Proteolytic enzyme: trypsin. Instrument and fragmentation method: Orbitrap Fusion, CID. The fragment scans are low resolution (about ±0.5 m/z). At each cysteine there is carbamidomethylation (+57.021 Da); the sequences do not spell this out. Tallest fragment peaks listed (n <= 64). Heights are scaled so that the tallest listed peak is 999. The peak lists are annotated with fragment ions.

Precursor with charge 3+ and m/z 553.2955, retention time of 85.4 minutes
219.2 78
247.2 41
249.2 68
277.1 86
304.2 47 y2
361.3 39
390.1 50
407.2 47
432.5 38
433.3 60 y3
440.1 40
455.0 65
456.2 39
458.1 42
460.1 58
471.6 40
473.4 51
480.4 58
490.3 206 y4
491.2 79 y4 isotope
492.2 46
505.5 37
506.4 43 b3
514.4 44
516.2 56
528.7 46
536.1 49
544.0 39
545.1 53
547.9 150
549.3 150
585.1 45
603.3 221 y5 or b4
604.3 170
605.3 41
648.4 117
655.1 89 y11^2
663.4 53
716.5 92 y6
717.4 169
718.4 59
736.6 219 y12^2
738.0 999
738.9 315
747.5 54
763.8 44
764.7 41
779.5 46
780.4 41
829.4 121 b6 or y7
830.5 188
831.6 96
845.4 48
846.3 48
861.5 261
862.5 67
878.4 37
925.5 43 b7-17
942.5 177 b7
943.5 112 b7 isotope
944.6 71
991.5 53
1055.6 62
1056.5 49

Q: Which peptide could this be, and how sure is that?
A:
  WYRPPELLLGEER 0.99

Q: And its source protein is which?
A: Cyclin-dependent kinase 12 (CDK12, Q9NYV4), residues 900 to 912 (other genes whose proteins hold it: 1).

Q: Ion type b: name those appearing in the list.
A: b3 and b7.

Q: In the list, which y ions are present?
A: y2, y3, y4, y6, y11 and y12.